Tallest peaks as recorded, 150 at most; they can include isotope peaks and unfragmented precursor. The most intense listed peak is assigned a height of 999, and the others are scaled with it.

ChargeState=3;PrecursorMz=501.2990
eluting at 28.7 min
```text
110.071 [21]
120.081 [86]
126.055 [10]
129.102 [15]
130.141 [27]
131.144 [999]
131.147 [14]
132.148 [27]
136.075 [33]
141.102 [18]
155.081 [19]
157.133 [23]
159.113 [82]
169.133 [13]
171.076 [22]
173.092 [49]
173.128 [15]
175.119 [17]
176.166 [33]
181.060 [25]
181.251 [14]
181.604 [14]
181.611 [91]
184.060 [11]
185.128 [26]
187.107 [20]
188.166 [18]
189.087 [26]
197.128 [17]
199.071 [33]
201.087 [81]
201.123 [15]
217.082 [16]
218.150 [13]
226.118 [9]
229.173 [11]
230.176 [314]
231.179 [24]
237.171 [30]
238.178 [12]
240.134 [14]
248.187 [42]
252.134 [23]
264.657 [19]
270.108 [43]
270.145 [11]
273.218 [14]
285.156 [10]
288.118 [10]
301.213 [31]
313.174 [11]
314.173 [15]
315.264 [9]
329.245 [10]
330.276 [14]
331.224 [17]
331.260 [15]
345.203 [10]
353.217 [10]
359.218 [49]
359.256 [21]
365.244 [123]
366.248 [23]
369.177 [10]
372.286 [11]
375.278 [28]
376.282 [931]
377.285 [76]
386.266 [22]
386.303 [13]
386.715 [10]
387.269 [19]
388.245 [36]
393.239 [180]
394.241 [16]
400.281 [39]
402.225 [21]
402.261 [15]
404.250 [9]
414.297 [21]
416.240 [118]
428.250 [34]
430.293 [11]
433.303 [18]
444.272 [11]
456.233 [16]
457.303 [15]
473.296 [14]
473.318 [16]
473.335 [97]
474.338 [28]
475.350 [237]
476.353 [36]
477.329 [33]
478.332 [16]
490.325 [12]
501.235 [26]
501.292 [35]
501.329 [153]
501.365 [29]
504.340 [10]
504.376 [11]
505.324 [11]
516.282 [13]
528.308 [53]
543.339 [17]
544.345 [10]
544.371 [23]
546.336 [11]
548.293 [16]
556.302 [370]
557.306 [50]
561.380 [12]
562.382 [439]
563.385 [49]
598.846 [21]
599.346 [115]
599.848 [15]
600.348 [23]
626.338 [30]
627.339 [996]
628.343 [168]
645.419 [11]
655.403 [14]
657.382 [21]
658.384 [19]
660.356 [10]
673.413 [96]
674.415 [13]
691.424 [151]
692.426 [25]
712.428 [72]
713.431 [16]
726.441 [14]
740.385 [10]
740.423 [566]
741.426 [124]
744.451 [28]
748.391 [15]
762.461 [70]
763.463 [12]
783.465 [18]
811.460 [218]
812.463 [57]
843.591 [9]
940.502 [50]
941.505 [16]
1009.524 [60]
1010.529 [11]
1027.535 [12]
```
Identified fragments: 376.28: y1; 475.35: y2; 238.18: y2²⁺; 562.38: y3; 691.42: y4; 762.46: y5; 393.24: b1; 556.30: b2; 627.34: b3; 740.42: b4; 811.46: b5; 940.50: b6; 1027.54: b7; 359.26: y1-NH3; 544.37: y3-H2O; 673.41: y4-H2O; 744.45: y5-H2O; 1009.52: b7-H2O; 365.24: a1; 528.31: a2; 599.35: a3; 712.43: a4; 783.47: a5; 157.13: internal AL-CO; 159.11: internal SV-CO; 173.09: internal AE-CO; 185.13: internal AL; 187.11: internal SV; 189.09: internal ES-CO; 199.07: internal ES-H2O; 201.09: internal AE; 217.08: internal ES; 314.17: internal LAE; 136.08: imm. Y; 130.14: tag reporter; 131.14: tag reporter; 131.15: tag reporter; 132.15: tag reporter 13C; 366.25: a1 13C; 377.29: y1 13C; 394.24: b1 13C; 476.35: y2 13C; 557.31: b2 13C; 563.39: y3 13C; 600.35: a3 13C; 628.34: b3 13C; 674.42: y4-H2O 13C; 692.43: y4 13C; 713.43: a4 13C; 741.43: b4 13C; 763.46: y5 13C; 812.46: b5 13C; 941.51: b6 13C; 1010.53: b7-H2O 13C
Proposed peptide: (+229.16)-YYALAESVK(+229.16) (99%)
Modified residues: a TMT 6/10/11-plex tag on the N-terminus and a TMT 6/10/11-plex tag on K9 | Chemical formula: C65[13C]8H114N12[15N]2O19 | Precursor error: +10.5 ppm | Share of listed intensity explained: 74% | Bonds covered: 8 of 8 | Source protein: Tryptophanase (tnaA, Q8XB34) | Protein positions: 80-88 | Protein's organism: Escherichia coli | Measured neutral mass: 1500.875 Da | Cleavage: one end was not made by the enzyme

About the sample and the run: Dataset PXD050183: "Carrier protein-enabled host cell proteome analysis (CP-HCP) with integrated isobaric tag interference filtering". This one is from Escherichia coli. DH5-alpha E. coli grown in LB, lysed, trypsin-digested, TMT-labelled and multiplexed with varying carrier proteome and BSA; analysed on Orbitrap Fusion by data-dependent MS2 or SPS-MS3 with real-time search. The sample: strain: DH5-alpha; material: cell lysate digest; medium: LB broth. For digestion, trypsin was used. Precursors were fragmented using HCD; instrument: Orbitrap Fusion.